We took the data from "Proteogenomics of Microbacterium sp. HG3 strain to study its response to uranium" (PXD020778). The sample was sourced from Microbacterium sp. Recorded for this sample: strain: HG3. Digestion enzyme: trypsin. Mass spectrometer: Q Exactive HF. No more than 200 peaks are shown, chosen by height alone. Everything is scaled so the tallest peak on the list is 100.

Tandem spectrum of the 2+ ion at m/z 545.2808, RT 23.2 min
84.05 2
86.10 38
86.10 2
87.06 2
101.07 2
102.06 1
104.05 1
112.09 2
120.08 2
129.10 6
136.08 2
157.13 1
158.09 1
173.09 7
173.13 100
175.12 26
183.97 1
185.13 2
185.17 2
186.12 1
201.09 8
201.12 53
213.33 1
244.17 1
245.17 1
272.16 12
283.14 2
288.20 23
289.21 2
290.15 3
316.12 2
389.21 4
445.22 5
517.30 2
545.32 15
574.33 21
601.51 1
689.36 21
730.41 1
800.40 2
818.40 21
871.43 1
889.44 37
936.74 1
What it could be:
1. ISAASVGDVDR, probability 0.90
2. TVAGLSGEEAR, probability 0.10
Different peptides fit this precursor.
Molecular formula: C44H76N14O18
Calculated monoisotopic mass: 1088.5462 Da
Error: +0.8 ppm
Intensity explained: 69%
Precursor neutral mass: 1088.547 Da
Peak assignments (first sequence):
86.10 Imm-L/I
112.09 Imm-R-17
158.09 y1-17
173.13 a2
175.12 y1
201.12 b2
244.17 a3
272.16 b3
290.15 y2
389.21 y3
445.22 y9^2+
800.40 y8-18
818.40 y8
871.43 y9-18
889.44 y9